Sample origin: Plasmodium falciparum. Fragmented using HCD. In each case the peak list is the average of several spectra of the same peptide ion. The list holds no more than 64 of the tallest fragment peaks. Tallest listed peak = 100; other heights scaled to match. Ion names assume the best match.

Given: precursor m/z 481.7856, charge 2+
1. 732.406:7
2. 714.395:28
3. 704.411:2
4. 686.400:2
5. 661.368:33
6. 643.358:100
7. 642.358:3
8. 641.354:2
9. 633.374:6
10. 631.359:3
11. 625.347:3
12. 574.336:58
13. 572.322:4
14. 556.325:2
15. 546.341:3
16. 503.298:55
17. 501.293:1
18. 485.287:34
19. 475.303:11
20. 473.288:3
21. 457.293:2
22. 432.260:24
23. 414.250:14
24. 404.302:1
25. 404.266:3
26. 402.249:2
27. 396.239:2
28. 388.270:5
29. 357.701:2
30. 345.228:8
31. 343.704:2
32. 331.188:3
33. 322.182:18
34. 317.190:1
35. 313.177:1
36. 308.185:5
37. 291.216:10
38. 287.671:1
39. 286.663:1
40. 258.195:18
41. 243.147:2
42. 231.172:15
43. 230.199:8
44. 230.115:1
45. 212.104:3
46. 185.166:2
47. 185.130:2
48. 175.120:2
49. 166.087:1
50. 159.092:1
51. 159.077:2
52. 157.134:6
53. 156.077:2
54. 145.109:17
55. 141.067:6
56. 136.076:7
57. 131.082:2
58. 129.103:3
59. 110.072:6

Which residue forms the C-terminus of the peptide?
Valine, i.e. V.

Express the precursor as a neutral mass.
It comes to 961.557 Da, via (m/z − 1.00728) × 2.

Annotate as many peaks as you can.
  131.08 internal SA-28
  141.07 internal SA-18
  145.11 whole tag
  157.13 internal AI-28
  159.08 internal SA
  185.13 internal AI
  212.10 internal SAA-18
  230.12 internal SAA
  230.20 a(1)
  231.17 y(2)
  258.20 b(1)
  345.23 b(2)
  404.27 a(3)
  414.25 b(3)-18
  432.26 b(3)
  475.30 a(4)
  485.29 b(4)-18
  503.30 b(4)
  546.34 a(5)
  556.33 b(5)-18
  574.34 b(5)
  633.37 a(6)
  643.36 b(6)-18
  661.37 b(6)
  704.41 a(7)
  714.40 b(7)-18
  732.41 b(7)

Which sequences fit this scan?
1. (itraq4)-LSSAASAIV, 0.99

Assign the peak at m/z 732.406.
At m/z 732.406: b(7), corresponding to the first 7 residues (LSSAASA), charge 1+.

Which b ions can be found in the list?
b1, b2, b3, b4, b5, b6 and b7.